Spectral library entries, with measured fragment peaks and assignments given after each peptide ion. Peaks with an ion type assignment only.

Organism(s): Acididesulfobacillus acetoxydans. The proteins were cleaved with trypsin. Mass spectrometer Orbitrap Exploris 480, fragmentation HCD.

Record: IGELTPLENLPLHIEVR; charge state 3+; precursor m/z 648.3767
102.056|212 [immonium E] 110.072|152 [immonium H] 143.119|197 [a_2] 171.115|364 [b_2]
175.121|306 [y_1] 300.157|481 [b_3] 715.419|695 [y_12 2+] 765.946|273 [y_13 2+]
863.519|1000 [y_7] 976.603|137 [y_8] 1090.655|140 [y_9]
ID confidence: high

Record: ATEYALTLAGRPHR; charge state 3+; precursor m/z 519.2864
102.056|134 [immonium E] 136.076|312 [immonium Y] 145.098|211 [a_2] 155.082|189 [b_2-H2O]
173.093|176 [b_2] 175.120|162 [y_1] 203.104|66 [internal TE-CO] 213.088|23 [internal TE-H2O]
231.099|72 [internal TE] 284.125|140 [b_3-H2O] 302.138|36 [b_3] 347.200|33 [y_6 2+]
403.745|84 [y_7 2+] 409.234|51 [y_3] 454.269|271 [y_8 2+] 502.299|34 [y_9-NH3 2+]
510.810|367 [y_9 2+] 513.286|35 [prec-H2O 3+] 513.614|32 [prec-NH3 3+] 537.329|25 [y_10-H2O 2+]
546.329|731 [y_10 2+] 605.334|36 [y_5-NH3] 619.349|38 [y_11-NH3 2+] 627.860|1000 [y_11 2+]
676.367|65 [y_6-NH3] 683.377|102 [y_12-H2O 2+] 683.875|118 [y_12-NH3 2+] 692.382|923 [y_12 2+]
742.909|121 [y_13 2+] 789.446|32 [y_7-NH3] 890.506|45 [y_8-NH3]
ID confidence: high